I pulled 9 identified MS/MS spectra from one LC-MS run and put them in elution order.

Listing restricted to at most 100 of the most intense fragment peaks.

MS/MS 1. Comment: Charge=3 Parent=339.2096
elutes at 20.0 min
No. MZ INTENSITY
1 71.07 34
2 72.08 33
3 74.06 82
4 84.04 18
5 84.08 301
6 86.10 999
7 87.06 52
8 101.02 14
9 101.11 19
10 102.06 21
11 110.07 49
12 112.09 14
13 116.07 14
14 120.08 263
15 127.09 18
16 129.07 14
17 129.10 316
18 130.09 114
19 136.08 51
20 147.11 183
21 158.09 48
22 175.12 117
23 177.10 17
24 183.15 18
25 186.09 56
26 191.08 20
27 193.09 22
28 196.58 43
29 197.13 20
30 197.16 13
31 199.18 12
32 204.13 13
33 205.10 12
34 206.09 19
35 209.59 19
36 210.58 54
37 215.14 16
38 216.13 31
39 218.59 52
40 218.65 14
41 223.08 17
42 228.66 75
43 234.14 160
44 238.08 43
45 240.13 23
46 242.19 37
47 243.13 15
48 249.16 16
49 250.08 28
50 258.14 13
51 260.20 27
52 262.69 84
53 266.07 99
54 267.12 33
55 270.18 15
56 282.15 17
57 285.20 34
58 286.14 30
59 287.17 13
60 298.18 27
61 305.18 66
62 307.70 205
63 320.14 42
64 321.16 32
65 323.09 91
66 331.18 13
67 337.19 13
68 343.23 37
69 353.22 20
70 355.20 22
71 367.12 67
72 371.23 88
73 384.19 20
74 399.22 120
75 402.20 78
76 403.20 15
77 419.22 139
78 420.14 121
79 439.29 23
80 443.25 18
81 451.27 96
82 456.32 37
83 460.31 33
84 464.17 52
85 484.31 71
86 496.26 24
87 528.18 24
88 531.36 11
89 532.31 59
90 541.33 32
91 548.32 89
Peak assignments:
  74.06 y1^2+
  84.04 imm. E-H2O
  84.08 imm. K-NH3
  86.10 imm. L/I
  87.06 imm. N
  101.11 imm. K
  102.06 imm. E
  129.10 y1-H2O
  130.09 y1-NH3
  147.11 y1
  216.13 y2-H2O
  234.14 y2
  242.19 b2
  258.14 y5-NH3^2+
  287.17 y3-H2O
  305.18 y3
  343.23 a3
  353.22 b3-H2O
  371.23 b3
  402.20 y4-NH3
  419.22 y4
  443.25 y8-NH3^2+
  456.32 a4
  484.31 b4
  532.31 y5
Likeliest peptide: IKEIINASK (secure)
Chemical formula: C45H82N12O14 | Theoretical neutral mass: 1014.6073 Da | Matched intensity: 51% | Organism: Homo sapiens | Observed mass: 1014.607 Da

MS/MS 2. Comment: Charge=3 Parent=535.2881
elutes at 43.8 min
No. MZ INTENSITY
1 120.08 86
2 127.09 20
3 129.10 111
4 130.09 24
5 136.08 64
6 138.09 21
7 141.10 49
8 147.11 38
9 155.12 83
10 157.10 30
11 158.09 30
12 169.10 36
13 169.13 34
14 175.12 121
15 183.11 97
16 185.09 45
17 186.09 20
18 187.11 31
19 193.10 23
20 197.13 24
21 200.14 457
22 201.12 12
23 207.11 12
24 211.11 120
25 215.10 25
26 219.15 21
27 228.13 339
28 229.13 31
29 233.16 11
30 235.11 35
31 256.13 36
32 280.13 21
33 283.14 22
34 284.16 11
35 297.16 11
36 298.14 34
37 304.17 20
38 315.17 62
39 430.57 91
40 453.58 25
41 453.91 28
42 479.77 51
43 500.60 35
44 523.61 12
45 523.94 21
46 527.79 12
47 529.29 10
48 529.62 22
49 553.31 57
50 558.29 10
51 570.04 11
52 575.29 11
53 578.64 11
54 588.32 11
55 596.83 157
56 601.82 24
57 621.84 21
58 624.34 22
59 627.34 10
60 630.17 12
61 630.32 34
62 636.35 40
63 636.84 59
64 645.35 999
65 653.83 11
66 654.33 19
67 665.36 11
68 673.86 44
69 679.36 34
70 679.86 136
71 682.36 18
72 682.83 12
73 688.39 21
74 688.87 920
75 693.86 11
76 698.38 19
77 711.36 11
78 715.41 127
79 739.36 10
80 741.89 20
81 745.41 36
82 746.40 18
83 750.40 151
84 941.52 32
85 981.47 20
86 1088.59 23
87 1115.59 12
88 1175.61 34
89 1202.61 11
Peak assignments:
  120.08 imm. F
  141.10 int(PA-CO)
  157.10 int(SP-CO)
  158.09 y1-NH3
  169.10 int(PA)
  175.12 y1
  183.11 int(LS-H2O)
  185.09 int(SP)
  200.14 a2
  201.12 int(LS)
  207.11 int(SF-CO)
  211.11 b2-NH3
  228.13 b2
  235.11 int(SF)
  256.13 int(PAS)
  297.16 b3-H2O
  298.14 b3-NH3
  315.17 b3
  430.57 y12^3+
  479.77 y9^2+
  529.29 p-H2O^3+
  529.62 p-NH3^3+
  553.31 y10^2+
  575.29 int(PSFSR)
  588.32 y11-NH3^2+
  596.83 y11^2+
  636.35 y12-H2O^2+
  636.84 y12-NH3^2+
  645.35 y12^2+
  679.86 b13^2+
  688.87 y13^2+
  698.38 y7-NH3
  715.41 y7
  745.41 y14^2+
  941.52 y9-NH3
  1088.59 y10-NH3
  1175.61 y11-NH3
Likeliest peptide: NLSPSFSRPASTIAR (secure)
Chemical formula: C69H114N22O22 | Theoretical neutral mass: 1602.8478 Da | Matched intensity: 76% | Organism: Homo sapiens | Observed mass: 1602.842 Da

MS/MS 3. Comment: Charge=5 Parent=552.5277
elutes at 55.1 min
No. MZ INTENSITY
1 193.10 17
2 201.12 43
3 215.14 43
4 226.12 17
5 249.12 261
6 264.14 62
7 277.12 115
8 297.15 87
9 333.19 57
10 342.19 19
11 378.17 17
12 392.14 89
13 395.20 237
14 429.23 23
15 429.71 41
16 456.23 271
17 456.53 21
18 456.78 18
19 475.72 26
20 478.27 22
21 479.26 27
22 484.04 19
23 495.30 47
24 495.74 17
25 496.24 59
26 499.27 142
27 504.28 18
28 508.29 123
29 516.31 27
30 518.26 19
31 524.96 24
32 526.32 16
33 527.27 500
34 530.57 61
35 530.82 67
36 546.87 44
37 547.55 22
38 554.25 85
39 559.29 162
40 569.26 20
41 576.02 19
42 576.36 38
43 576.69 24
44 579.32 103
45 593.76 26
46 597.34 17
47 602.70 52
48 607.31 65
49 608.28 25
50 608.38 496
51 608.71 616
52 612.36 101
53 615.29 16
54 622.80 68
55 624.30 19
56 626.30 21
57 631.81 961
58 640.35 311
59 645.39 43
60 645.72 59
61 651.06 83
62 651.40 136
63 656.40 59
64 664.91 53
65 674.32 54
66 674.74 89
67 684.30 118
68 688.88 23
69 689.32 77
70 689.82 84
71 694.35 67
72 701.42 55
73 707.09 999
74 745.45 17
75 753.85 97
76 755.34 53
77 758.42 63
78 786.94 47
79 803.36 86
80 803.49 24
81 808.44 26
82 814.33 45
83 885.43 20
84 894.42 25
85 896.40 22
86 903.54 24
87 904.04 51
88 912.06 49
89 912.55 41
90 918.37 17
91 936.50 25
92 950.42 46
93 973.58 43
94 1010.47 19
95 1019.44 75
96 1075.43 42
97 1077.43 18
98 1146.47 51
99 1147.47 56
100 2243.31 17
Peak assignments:
  226.12 int(PAG)
  264.14 b5^2+
  297.15 int(PAQ)
  342.19 b3
  456.23 b4
  495.30 y9-NH3^2+
  499.27 a5
  527.27 b5
  576.02 y16^3+
  576.36 int(PKPPR)
  608.38 y17^3+
  608.71 y17^3+ isotope
  612.36 a6
  640.35 b6
  651.06 y18^3+
  651.40 y18^3+ isotope
  656.40 y6
  664.91 y12^2+
  674.74 y19^3+
  707.09 y20^3+
  808.44 b8
  903.54 y17-NH3^2+
  904.04 y17-NH3^2+ isotope
  912.06 y17^2+
  936.50 b9
Likeliest peptide: RGQNALPAQPAGLRPPKPPRPASLLR (probable)
Chemical formula: C122H208N42O31 | Theoretical neutral mass: 2757.5991 Da | Matched intensity: 48% | Organism: Homo sapiens | Observed mass: 2757.602 Da

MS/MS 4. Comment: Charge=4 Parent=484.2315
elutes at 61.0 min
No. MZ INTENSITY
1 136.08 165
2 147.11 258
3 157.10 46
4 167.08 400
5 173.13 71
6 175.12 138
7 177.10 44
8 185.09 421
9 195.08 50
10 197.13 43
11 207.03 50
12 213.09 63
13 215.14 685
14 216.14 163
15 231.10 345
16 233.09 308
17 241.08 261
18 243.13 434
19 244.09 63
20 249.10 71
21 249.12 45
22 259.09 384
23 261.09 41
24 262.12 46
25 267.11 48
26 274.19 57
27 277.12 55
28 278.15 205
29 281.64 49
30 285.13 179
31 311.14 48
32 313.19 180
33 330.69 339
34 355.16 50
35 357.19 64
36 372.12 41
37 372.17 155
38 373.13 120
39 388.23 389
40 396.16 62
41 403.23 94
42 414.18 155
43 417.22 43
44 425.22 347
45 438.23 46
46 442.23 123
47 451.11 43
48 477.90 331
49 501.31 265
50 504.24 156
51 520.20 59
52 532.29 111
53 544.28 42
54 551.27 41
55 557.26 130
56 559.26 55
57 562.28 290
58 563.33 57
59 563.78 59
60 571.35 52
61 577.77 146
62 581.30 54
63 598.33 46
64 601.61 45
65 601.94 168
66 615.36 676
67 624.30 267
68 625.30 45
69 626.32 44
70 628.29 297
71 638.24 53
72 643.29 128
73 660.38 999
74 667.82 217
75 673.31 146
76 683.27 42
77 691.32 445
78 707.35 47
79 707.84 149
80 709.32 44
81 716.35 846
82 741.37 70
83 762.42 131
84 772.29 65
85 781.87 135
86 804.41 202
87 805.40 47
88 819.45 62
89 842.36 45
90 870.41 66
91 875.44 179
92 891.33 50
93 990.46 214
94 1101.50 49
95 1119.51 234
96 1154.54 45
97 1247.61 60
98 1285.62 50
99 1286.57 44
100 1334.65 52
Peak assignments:
  147.11 y1
  215.14 a2
  243.13 b2
  278.15 y2
  281.64 y4^2+
  313.19 int(PSK)
  372.17 b3
  396.16 int(EHF-H2O)
  414.18 int(EHF)
  425.22 y3
  438.23 y7^2+
  442.23 int(PSKE)
  477.90 y12^3+
  557.26 int(PSKED)
  562.28 y4
  624.30 y10^2+
  628.29 int(PSKEDA)
  667.82 y11^2+
  673.31 y5-H2O
  691.32 y5
  707.35 y12-H2O^2+
  707.84 y12-NH3^2+
  716.35 y12^2+
  781.87 y13^2+
  804.41 y6
  875.44 y7
  990.46 y8
  1101.50 y9-H2O
  1119.51 y9
  1247.61 y10
  1334.65 y11
Likeliest peptide: LEQ(deam)MPSKEDAIEHFMK (secure)
Chemical formula: C84H132N20O28S2 | Theoretical neutral mass: 1932.8961 Da | Matched intensity: 44% | Organism: Homo sapiens | Observed mass: 1932.897 Da

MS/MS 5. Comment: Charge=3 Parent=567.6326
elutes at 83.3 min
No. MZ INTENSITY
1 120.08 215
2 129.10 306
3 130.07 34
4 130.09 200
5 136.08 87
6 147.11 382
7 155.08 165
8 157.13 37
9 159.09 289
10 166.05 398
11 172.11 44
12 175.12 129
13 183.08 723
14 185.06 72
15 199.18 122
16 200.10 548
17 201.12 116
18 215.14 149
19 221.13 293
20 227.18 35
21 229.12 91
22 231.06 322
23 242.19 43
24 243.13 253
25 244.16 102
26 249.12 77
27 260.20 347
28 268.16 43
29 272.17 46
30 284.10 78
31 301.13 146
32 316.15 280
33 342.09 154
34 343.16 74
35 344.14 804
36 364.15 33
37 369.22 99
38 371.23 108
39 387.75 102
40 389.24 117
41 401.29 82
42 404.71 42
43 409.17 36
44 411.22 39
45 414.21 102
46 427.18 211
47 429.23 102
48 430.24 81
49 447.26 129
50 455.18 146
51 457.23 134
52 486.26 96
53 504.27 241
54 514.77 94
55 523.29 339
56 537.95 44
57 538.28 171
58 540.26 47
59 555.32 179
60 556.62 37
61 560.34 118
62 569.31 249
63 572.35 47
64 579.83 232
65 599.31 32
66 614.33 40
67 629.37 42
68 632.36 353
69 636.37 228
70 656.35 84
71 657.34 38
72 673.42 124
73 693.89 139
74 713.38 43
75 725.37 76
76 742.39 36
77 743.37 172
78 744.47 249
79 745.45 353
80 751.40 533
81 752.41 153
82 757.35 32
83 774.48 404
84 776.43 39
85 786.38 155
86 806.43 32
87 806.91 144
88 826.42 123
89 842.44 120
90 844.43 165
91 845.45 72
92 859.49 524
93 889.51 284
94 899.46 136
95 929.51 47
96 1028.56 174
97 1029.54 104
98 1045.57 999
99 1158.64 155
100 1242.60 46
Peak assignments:
  129.10 y1-H2O
  130.09 y1-NH3
  147.11 y1
  159.09 imm. W
  172.11 a2
  183.08 b2-NH3
  199.18 int(LI-CO)
  200.10 b2
  201.12 int(DL-CO)
  215.14 int(EL-CO)
  227.18 int(LI)
  229.12 int(DL)
  231.06 int(N(deam)D)
  242.19 y2-H2O
  243.13 int(EL)
  260.20 y2
  301.13 int(WN)
  344.14 int(N(deam)DL)
  371.23 y3-H2O
  389.24 y3
  414.21 int(IWN)
  430.24 y7^2+
  457.23 int(N(deam)DLI)
  486.26 y4-H2O
  504.27 y4
  514.77 y8-NH3^2+
  523.29 y8^2+
  579.83 y9^2+
  599.31 b10^2+
  632.36 y5
  636.37 y10^2+
  693.89 y11^2+
  742.39 y12-H2O^2+
  751.40 y12^2+
  806.91 y13-NH3^2+
  859.49 y7
  1045.57 y8
  1158.64 y9
Likeliest peptide: AQN(deam)DLIWNIKDELK (secure)
Chemical formula: C76H121N19O25 | Theoretical neutral mass: 1699.8781 Da | Matched intensity: 56% | Organism: Homo sapiens | Observed mass: 1699.876 Da

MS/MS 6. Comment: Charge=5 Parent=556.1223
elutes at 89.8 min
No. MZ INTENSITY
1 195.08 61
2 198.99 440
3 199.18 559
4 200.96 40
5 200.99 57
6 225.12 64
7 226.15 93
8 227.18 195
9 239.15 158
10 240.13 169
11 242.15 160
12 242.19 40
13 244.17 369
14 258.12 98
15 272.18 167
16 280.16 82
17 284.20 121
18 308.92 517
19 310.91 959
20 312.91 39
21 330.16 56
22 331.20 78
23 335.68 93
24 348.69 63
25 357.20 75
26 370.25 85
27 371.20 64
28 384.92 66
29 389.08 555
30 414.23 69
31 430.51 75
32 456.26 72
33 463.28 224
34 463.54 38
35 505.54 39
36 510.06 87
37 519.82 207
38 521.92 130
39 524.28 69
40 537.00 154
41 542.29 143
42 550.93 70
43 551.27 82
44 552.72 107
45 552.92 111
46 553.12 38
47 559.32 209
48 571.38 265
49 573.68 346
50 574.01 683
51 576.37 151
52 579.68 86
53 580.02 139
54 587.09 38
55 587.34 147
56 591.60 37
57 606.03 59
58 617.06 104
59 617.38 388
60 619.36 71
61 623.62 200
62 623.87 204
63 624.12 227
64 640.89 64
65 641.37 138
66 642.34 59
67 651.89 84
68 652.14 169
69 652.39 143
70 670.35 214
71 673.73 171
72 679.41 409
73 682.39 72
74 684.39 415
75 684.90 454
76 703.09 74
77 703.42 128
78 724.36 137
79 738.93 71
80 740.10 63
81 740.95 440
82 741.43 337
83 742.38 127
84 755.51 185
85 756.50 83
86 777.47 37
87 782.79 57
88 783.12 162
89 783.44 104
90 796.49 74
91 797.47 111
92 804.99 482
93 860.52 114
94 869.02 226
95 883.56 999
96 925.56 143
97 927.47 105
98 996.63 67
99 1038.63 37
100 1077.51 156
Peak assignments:
  226.15 y2-H2O
  244.17 y2
  330.16 int(ISE)
  331.20 y3
  335.68 b6^2+
  370.25 int(IKQ)
  371.20 b7^2+
  414.23 b4
  456.26 int(KQQA)
  463.28 y8^2+
  519.82 y9^2+
  524.28 b5-H2O
  537.00 y14^3+
  542.29 b5
  552.72 p-NH3^5+
  552.92 p-NH3^5+ isotope
  553.12 p-NH3^5+ 2nd isotope
  576.37 y10^2+
  579.68 y15^3+
  580.02 y15^3+ isotope
  617.38 y16^3+
  640.89 y11^2+
  641.37 y6
  670.35 b6
  679.41 y17^3+
  684.39 y12^2+
  703.09 y18^3+
  703.42 y18^3+ isotope
  724.36 b7-NH3
  740.95 y13^2+
  783.12 b20^3+
  796.49 y14-NH3^2+
  804.99 y14^2+
  860.52 y15-NH3^2+
  869.02 y15^2+
  925.56 y8
  927.47 b8
  1038.63 y9
Likeliest peptide: GDIKQQAWIQKISELIKRPNVSPK (secure)
Chemical formula: C125H210N36O35 | Theoretical neutral mass: 2775.5759 Da | Matched intensity: 35% | Organism: Homo sapiens | Observed mass: 2775.575 Da

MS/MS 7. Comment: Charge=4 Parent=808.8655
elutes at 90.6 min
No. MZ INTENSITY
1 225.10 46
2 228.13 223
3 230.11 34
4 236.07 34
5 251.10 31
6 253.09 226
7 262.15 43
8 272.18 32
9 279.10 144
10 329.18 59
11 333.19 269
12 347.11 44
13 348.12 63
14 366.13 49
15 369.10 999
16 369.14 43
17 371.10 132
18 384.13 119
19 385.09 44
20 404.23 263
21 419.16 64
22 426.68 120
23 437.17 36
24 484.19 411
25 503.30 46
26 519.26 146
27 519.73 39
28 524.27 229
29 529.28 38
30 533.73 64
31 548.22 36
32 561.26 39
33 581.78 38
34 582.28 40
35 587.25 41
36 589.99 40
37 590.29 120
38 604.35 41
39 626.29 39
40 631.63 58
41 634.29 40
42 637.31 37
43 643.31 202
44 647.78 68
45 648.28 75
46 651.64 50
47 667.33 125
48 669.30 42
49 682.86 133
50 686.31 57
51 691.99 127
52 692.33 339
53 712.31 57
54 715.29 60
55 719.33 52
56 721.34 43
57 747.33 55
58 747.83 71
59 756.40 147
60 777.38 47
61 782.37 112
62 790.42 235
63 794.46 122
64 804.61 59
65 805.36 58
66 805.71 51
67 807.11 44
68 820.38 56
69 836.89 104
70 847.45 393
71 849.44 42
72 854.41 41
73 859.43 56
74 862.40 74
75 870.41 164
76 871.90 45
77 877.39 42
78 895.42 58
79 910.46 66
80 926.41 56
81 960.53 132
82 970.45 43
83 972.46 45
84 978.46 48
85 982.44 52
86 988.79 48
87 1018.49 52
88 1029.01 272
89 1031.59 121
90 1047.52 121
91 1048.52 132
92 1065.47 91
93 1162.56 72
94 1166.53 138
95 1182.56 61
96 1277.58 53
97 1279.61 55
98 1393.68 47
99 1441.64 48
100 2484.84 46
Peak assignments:
  225.10 a2
  253.09 b2
  366.13 b3-H2O
  384.13 b3
  426.68 b7^2+
  484.19 b8^2+
  524.27 y8^2+
  533.73 b9^2+
  581.78 y9^2+
  582.28 y9^2+ isotope
  647.78 b11^2+
  648.28 b11^2+ isotope
  667.33 y5
  712.31 y11-NH3^2+
  715.29 b6
  747.33 b13^2+
  747.83 b13^2+ isotope
  777.38 y12^2+
  782.37 y6
  804.61 p-NH3^4+
  870.41 y13^2+
  910.46 y7
  978.46 b16^2+
  982.44 b24^3+
  1047.52 y8
  1048.52 y8 isotope
  1162.56 y9
  1182.56 y19-NH3^2+
  1277.58 y10
Likeliest peptide: DHMVTMHDVLDAQWLYDN(deam)HKDESYLR (secure)
Chemical formula: C141H206N38O46S2 | Theoretical neutral mass: 3231.4390 Da | Matched intensity: 28% | Organism: Homo sapiens | Observed mass: 3231.433 Da

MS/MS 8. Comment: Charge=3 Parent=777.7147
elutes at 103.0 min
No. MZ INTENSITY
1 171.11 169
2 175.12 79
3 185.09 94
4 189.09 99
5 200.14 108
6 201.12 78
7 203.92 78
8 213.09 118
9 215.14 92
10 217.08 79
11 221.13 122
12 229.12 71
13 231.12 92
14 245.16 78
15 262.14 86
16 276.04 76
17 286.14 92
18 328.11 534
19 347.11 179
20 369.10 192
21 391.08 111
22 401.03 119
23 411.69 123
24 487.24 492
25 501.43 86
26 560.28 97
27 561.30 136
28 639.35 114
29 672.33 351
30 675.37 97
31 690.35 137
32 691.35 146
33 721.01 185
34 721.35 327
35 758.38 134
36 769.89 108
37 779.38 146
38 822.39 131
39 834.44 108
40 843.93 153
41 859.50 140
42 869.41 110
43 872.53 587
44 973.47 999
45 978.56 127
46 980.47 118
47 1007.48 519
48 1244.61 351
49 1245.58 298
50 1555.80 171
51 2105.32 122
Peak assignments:
  171.11 b2
  185.09 int(PD-CO)
  201.12 int(LS)
  213.09 int(PD)
  215.14 int(TL)
  328.11 int(PDD)
  487.24 y7^2+
  561.30 y4
  672.33 y5-H2O
  721.01 y18^3+
  769.89 y13-NH3^2+
  843.93 y14^2+
  973.47 y7
  1007.48 y17^2+
  1244.61 y10
  1245.58 b12
  1555.80 y13
Likeliest peptide: AVFPDDMPTLSALPWEEREK (probable)
Chemical formula: C105H159N25O33S | Theoretical neutral mass: 2330.1253 Da | Matched intensity: 52% | Organism: Homo sapiens | Observed mass: 2330.122 Da

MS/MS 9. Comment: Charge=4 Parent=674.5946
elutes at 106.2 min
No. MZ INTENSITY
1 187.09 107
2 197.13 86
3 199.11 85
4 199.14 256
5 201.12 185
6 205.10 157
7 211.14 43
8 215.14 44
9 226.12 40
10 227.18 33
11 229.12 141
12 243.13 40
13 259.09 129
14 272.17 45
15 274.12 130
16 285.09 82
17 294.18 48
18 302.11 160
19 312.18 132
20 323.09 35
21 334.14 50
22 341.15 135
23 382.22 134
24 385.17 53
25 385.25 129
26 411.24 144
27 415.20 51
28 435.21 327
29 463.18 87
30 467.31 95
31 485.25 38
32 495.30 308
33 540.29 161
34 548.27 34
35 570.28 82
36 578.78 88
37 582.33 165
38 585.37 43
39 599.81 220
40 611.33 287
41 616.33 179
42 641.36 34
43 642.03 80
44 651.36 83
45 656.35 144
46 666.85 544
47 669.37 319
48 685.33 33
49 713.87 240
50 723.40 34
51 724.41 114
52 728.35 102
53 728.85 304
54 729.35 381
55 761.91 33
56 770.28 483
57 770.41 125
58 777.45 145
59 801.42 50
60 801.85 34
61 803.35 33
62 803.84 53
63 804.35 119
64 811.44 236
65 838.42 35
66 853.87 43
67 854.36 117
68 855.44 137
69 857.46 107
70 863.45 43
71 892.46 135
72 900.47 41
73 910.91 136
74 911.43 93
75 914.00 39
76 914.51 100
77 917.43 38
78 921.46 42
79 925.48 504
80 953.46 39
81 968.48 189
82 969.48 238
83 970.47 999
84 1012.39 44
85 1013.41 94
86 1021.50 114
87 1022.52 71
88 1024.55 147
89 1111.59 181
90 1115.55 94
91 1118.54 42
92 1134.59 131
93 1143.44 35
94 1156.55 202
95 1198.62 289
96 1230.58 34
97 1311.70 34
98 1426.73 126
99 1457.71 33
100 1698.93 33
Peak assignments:
  201.12 int(IS)
  226.12 int(GPA)
  229.12 int(LD)
  274.12 int(SW)
  302.11 int(WD)
  312.18 y2
  382.22 b4
  411.24 y3
  415.20 int(DWL)
  467.31 a5
  495.30 b5
  540.29 y4
  578.78 b10^2+
  582.33 b6
  599.81 y11^2+
  611.33 y5
  651.36 b7-H2O
  656.35 y12^2+
  669.37 b7
  713.87 y13^2+
  724.41 y6
  770.41 y14^2+
  811.44 y7
  838.42 b8-NH3
  855.44 b8
  863.45 y15^2+
  925.48 y8
  970.47 b9
  1024.55 y9
  1111.59 y10
  1156.55 b10
  1198.62 y11
  1311.70 y12
  1426.73 y13
Likeliest peptide: RGPAISSWDWLDISSVNSLAEVHR (secure)
Chemical formula: C119H183N35O37 | Theoretical neutral mass: 2694.3514 Da | Matched intensity: 48% | Organism: Homo sapiens | Observed mass: 2694.349 Da

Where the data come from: Source organism: Homo sapiens. Sample conditions: method: label-free. Proteins were proteolysed with trypsin. Peptide fragmentation: HCD.